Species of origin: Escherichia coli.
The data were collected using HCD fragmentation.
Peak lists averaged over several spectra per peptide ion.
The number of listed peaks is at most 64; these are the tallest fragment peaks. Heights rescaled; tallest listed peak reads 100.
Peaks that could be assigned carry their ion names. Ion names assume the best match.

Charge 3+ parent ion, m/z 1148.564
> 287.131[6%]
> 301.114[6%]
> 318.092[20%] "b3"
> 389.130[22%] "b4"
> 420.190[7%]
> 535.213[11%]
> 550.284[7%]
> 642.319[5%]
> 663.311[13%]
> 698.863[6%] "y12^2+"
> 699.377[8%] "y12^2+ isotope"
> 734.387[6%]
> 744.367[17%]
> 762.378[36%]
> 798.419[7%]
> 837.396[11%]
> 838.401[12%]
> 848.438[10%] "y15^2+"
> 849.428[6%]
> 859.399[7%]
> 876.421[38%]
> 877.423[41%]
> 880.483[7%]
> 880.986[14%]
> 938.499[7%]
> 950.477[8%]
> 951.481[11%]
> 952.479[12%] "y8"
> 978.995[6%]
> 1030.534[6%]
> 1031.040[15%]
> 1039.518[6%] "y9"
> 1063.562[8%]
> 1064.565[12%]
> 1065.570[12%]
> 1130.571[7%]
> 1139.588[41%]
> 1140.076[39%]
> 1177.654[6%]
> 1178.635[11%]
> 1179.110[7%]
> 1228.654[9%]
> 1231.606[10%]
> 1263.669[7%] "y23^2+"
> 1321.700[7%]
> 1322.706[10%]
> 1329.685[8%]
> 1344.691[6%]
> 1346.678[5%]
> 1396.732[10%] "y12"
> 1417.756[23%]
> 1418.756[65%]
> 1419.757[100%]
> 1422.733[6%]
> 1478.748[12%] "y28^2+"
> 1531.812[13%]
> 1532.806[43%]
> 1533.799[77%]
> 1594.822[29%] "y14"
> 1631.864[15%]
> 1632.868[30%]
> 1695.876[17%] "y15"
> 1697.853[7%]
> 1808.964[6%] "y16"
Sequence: SDDAVGGNAMAVASLEFITPTPFISDKYANSVR (90%)
Mods: none | Formula: C151H235N39O51S | Matched intensity: 16% | Protein: Outer membrane protein assembly factor BamA (bamA, P0A940) | Residues the ladder does not order: S1-D3, G6-M10, A11-F17, P20-T21, P22-I24, D26-R33